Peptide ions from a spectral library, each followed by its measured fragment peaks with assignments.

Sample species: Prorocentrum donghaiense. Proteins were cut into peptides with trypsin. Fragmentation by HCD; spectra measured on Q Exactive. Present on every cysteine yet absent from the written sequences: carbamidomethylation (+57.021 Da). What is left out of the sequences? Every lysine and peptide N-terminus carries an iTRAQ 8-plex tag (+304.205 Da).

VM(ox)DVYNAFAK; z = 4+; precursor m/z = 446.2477
103.055;0.25
129.102;0.08
136.076;1.00 imm. Y
141.093;0.10
143.100;0.13
145.100;0.10
145.110;0.11
147.109;0.15
153.109;0.59
186.088;0.09 internal NA
187.108;0.13
191.118;0.09
201.183;0.39
203.184;0.17
205.190;0.09
219.194;0.32
221.194;0.14
233.092;0.08
263.070;0.22 internal M(ox)D
276.161;0.08
278.114;0.23 internal YN
305.210;0.26 whole tag
333.674;0.09
349.150;0.09 internal YNA
359.028;0.09
360.029;0.21
361.027;0.11
362.138;0.15 internal M(ox)DV
369.212;0.12
376.285;0.09 a1
404.278;0.67 b1
451.315;0.72 y1
522.353;0.56 y2
525.284;0.08
551.315;0.11 b2
602.342;0.26 b3-CH4SO
666.341;0.57 b3
669.423;0.09 y3
701.412;0.10 b4-CH4SO
765.408;0.35 b4
Certainty: 99%

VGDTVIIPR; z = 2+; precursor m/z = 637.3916
112.087;0.11 imm. R-NH3
140.082;0.07
143.101;0.09
145.100;0.08
145.110;0.07
147.109;0.10
149.116;0.07
175.119;0.29 y1
201.183;0.37
203.184;0.09
205.189;0.08
219.193;0.21
255.145;0.53 y2-NH3
272.172;0.48 y2
274.103;0.06 internal GDT
305.209;0.08
355.162;0.08
373.172;0.29 internal GDTV
380.317;0.06
385.256;0.20 y3
404.277;0.31 b1
472.247;0.07
486.259;0.07
498.276;0.06
498.344;0.11 y4
576.329;0.12 b3
584.413;0.06
628.882;0.05 parent-NH3^2
677.371;0.21 b4
698.457;0.61 y6
738.418;0.07
776.439;0.27 b5
870.505;0.55 y8
889.527;0.25 b6
969.570;1.00
1055.599;0.09
1113.664;0.07
1131.673;0.08
1133.686;0.08
1193.060;0.06
Certainty: 99%